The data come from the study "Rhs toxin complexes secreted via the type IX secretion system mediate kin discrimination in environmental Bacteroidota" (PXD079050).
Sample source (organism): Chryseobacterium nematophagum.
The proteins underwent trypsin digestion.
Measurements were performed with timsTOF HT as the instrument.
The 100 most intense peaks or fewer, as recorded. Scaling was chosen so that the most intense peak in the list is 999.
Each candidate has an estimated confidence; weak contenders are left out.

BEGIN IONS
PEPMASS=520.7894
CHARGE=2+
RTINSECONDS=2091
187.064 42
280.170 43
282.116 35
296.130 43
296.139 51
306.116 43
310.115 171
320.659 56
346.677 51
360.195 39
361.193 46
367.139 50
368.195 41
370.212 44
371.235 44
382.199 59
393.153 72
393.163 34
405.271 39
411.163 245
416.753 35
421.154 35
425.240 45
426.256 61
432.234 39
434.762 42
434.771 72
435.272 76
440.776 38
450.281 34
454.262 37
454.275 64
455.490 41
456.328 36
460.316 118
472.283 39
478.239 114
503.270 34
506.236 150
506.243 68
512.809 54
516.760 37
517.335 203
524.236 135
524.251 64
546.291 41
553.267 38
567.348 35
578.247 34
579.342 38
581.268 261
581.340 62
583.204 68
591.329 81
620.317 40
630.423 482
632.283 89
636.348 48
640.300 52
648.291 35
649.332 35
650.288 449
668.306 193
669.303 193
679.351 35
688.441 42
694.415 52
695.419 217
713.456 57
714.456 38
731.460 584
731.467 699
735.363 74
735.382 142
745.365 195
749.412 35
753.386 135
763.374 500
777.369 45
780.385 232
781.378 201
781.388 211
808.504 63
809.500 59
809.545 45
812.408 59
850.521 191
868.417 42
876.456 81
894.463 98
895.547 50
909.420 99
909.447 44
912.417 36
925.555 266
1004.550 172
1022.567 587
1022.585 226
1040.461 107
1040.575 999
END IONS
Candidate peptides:
1. DGHTLGSLLK [99%]
Formula: C45H77N13O15
Precursor mass error: -1.9 ppm
Bonds covered: 9 of 9
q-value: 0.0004
Observed mass: 1039.564 Da
Peptide ends: one end was not made by the enzyme
Peaks accounted for: 1040.58 precursor; 731.47 y7; 763.37 b8-H2O; 630.42 y6; 650.29 b7-H2O; 925.56 y9; 581.27 b6; 411.16 b4; 517.34 y5; 781.38 b8; 668.31 b7; 850.52 y8-H2O; 310.12 b3; 506.24 b5-H2O; 753.39 a8; 460.32 y4; 894.46 b9; 876.46 b9-H2O; 393.15 b4-H2O; 454.28 y9-H2O++; 524.25 b5; 426.26 y8-NH3++; 713.46 y7-H2O; 434.76 y8++; 714.46 y7-H2O M+1; 282.12 a3